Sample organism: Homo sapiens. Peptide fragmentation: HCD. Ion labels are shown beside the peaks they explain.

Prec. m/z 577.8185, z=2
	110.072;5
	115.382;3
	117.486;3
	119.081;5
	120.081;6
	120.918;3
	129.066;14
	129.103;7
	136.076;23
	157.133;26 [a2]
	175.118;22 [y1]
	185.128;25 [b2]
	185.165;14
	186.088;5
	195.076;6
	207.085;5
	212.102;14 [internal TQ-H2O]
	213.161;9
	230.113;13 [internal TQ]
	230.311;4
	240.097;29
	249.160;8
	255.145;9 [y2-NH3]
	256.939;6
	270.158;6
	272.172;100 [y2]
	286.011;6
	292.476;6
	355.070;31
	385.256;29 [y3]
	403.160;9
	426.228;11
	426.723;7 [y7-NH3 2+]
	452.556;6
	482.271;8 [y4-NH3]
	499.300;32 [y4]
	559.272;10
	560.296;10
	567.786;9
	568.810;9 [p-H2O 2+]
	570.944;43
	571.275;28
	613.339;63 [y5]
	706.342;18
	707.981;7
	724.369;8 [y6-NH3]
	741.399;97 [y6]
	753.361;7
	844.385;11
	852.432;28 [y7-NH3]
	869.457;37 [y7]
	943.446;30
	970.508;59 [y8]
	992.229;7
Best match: LATQQNNLPR
Confidence in the match: firm
Other contenders: -
Formula: C48H83N17O16; Share of listed intensity explained: 59%; Organism: Homo sapiens; Neutral mass: 1153.622 Da; Residues the ladder does not order: L1-A2